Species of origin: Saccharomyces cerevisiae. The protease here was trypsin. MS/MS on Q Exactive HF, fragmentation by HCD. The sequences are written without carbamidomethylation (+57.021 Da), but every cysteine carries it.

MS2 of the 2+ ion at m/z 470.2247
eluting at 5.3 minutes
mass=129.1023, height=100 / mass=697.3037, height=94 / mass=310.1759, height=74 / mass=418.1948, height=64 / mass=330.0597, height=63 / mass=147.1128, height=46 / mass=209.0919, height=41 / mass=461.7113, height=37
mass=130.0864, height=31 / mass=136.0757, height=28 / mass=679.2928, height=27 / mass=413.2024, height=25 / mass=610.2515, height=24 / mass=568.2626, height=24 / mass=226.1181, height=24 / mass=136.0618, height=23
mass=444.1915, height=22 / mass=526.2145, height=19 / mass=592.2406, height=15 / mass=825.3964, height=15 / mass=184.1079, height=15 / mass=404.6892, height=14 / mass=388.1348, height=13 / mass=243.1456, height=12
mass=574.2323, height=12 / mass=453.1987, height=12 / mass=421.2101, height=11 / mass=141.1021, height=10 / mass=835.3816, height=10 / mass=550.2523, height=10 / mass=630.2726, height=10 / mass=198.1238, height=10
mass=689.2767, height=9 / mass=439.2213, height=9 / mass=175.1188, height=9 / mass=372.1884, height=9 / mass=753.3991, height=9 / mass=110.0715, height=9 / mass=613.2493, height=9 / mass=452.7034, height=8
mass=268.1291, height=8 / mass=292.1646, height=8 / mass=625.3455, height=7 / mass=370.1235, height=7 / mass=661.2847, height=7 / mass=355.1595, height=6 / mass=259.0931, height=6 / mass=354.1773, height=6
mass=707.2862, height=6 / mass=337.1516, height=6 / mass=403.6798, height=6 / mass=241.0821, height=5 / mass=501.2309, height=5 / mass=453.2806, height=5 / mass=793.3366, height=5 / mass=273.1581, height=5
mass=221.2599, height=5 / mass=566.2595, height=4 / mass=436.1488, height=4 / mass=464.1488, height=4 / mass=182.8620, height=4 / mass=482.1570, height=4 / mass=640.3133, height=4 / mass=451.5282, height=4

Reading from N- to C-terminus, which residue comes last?
Residue: lysine (K).

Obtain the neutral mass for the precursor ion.
From (m/z − 1.00728) × 2 we get 938.435 Da.

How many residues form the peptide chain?
Residues: 7.

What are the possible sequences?
NKEEEYK
Certainty: confident

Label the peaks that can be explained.
y1-H2O = 129.1023, y1-NH3 = 130.0864, imm. Y = 136.0757, y1 = 147.1128, b2-NH3 = 226.1181, int. EE-H2O = 241.0821, b2 = 243.1456, int. EE = 259.0931, y2-H2O = 292.1646, y2 = 310.1759, b3-H2O = 354.1773, b3-NH3 = 355.1595, int. EEE-H2O = 370.1235, b3 = 372.1884, int. EEE = 388.1348, y6-NH3++ = 404.6892, y6++ = 413.2024, y3-H2O = 421.2101, y3 = 439.2213, precursor-NH3++ = 461.7113, b4 = 501.2309, y4-H2O = 550.2523, y4 = 568.2626, b5-NH3 = 613.2493, b5 = 630.2726, y5-H2O = 679.2928, y5 = 697.3037, b6 = 793.3366, y6 = 825.3964